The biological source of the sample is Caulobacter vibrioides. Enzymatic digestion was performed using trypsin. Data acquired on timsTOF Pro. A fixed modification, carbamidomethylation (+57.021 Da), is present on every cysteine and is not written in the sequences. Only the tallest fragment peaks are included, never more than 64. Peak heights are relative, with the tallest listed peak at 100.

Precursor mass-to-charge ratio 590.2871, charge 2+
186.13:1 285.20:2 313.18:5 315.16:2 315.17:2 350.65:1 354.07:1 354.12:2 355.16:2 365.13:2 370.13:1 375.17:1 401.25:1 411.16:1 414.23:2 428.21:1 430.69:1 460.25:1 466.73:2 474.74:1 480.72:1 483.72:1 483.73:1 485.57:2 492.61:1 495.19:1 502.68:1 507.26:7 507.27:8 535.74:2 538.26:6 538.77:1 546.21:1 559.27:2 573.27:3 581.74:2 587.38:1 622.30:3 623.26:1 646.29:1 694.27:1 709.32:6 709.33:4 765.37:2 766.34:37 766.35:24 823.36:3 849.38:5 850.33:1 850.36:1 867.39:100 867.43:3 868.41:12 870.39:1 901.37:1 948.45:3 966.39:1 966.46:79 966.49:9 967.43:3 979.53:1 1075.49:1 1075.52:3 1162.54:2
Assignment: NVVTGSDGQFR
Est. probability: 99%
Modifications: none | Calculated mass: 1178.5680 Da | Precursor error: -7.1 ppm | Matched intensity: 63% | Cleavages seen: 6 of 10 | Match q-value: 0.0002 | Protein match: OmpA-related protein (CC_0925, Q9A9P9) | Location: 80-90 | Protein's organism: Caulobacter vibrioides
Fragment assignments: 867.39 is y8 | 966.46 is y9 | 766.35 is y7 | 507.27 is y4 | 313.18 is b3 | 849.38 is y8-H2O | 709.33 is y6 | 622.30 is y5 | 948.45 is y9-H2O | 414.23 is b4 | 355.16 is y6^2+ | 483.73 is y9^2+ | 474.74 is y9-H2O^2+ | 186.13 is a2 | 375.17 is y7-NH3^2+ | 850.36 is y8-NH3